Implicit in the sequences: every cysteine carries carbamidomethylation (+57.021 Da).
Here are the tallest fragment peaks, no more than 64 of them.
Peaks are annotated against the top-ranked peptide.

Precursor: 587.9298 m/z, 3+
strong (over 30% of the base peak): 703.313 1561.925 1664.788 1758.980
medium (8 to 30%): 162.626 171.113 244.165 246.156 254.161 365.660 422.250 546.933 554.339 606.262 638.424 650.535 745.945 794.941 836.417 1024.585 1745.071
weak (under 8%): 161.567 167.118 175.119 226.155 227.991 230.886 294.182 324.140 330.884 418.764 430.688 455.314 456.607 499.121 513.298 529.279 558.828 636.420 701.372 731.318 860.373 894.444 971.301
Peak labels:
175.119 y1+
246.156 y2+
254.161 b2+
422.250 b4-H3PO4+
430.688 b7++
606.262 y5+
703.313 y6+
731.318 b6+
860.373 b7+
Best candidate: RPS[+79.9663]VPNEAQPMNDAR
Certainty: 0.99
PTMs: phosphorylation on S3 | Monoisotopic mass: 1760.7665 Da | Intensity explained: 26% | Bonds covered: 7 of 14 | Neutral mass: 1760.768 Da | Stretches of unproven order: R1-P2, S3-N6, A8-Q9, M11-D13

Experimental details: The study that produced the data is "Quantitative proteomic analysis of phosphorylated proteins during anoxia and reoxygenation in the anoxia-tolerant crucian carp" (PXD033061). Sample organism: Carassius carassius. Sample details: material: brain; extract: phosphopeptides (TiO2 enrichment). Digest: trypsin. Measured on Q Exactive.